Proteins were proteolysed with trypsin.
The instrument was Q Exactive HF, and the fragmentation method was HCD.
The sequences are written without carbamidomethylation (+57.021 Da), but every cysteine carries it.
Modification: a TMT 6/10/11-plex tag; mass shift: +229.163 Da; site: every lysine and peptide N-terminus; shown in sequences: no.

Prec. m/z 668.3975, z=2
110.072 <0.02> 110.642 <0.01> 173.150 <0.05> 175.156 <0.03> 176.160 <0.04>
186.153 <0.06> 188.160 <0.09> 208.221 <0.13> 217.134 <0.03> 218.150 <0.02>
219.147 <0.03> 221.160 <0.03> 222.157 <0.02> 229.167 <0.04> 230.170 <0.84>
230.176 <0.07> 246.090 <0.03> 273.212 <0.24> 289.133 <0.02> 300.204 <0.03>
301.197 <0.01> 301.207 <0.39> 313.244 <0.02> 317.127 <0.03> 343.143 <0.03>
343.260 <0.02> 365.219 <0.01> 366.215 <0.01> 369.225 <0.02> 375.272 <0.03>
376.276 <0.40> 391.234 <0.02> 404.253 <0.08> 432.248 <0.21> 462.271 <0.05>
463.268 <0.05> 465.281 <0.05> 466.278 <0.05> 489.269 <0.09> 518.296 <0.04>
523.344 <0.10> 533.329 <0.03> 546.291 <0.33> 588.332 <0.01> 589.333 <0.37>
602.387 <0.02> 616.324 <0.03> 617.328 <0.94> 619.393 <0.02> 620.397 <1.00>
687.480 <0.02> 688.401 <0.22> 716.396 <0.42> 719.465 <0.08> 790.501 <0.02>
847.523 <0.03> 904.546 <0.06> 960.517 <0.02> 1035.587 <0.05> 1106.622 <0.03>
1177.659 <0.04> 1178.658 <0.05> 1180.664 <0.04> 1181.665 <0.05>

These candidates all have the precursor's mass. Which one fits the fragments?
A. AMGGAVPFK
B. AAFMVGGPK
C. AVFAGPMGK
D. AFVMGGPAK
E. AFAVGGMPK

A fits best. Matched b and y ions per candidate: 16 for A, 5 for B, 5 for C, 6 for D and 5 for E.

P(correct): 99%
Marked peaks:
ion	m/z
y1+	376.276
y2+	523.344
y3+	620.397
y4+	719.465
y5+	790.501
y6+	847.523
y7+	904.546
y8+	1035.587
y8++	518.296
b1+	301.207
b2+	432.248
b3+	489.269
b4+	546.291
b5+	617.328
b6+	716.396
b8+	960.517
y3-H2O+	602.387
a1+	273.212
a2+	404.253
a5+	589.333
a6+	688.401
int. MGG	246.090
int. MGGA	317.127
whole tag	230.170